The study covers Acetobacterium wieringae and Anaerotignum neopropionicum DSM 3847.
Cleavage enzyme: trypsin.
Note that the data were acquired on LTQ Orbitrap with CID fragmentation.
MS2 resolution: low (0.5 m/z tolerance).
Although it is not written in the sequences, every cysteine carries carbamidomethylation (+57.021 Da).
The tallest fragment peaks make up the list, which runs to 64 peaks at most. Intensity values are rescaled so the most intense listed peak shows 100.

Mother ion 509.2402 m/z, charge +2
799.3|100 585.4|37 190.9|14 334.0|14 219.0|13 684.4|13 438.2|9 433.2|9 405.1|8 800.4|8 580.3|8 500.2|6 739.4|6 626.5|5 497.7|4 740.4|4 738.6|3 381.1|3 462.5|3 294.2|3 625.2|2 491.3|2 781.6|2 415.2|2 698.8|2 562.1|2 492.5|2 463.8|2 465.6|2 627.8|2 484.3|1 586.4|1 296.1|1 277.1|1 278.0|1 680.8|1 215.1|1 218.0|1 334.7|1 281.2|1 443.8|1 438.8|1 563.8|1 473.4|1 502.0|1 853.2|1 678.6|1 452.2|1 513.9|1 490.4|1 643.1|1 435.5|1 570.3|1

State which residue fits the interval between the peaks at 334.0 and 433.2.
That is a gap of 99.2, so it matches valine (V) (residue mass 99.1).

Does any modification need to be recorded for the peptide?
No, there is none to report.

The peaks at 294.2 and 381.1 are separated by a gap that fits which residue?
Measured gap 86.9 versus residue mass 87.0: a match to serine (S).

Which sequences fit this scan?
1) SMDVFGSFK, probability 0.99

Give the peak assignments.
190.9 [a2], 219.0 [b2], 294.2 [y2], 334.0 [b3], 381.1 [y3], 405.1 [a4], 415.2 [b4-H2O], 433.2 [b4], 438.2 [y4], 500.2 [precursor-H2O 2+], 580.3 [b5], 585.4 [y5], 586.4 [y5 M+1], 684.4 [y6], 781.6 [y7-H2O], 799.3 [y7], 800.4 [y7 M+1]

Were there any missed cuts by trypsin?
Count: 0.

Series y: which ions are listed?
y2, y3, y4, y5, y6 and y7.

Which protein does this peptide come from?
FprA family A-type flavoprotein (fprA, A0A1F2PGH9, Acetobacterium wieringae), residues 163 to 171.